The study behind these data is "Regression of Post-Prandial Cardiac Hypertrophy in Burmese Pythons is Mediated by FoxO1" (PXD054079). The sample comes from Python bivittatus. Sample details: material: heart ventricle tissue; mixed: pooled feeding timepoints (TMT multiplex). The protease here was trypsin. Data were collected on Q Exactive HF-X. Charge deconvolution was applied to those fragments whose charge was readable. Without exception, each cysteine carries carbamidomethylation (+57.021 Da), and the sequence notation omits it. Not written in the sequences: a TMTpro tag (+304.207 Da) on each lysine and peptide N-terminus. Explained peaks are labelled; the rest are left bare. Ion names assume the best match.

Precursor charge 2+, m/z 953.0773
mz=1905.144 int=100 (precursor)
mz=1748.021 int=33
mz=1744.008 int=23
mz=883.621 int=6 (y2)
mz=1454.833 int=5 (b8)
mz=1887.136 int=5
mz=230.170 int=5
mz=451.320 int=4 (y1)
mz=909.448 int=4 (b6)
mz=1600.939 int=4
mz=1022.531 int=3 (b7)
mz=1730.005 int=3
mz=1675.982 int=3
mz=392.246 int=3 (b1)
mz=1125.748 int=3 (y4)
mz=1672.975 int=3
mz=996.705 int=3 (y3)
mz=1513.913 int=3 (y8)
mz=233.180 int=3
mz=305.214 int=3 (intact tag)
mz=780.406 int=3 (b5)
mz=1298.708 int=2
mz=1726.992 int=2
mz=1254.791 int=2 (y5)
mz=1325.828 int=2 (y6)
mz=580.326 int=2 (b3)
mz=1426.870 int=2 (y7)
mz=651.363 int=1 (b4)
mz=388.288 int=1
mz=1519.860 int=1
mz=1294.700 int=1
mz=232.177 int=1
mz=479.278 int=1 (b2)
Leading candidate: SSTAEEIKK (99%)
Modifications: only the fixed ones | Elemental formula: C65[13C]21H148N14[15N]6O26 | Bond coverage: 8 of 8 | From protein: Cofilin-2 (CFL2, A0A9F2WB31) | Organism: Python bivittatus | Order not shown by the fragments: none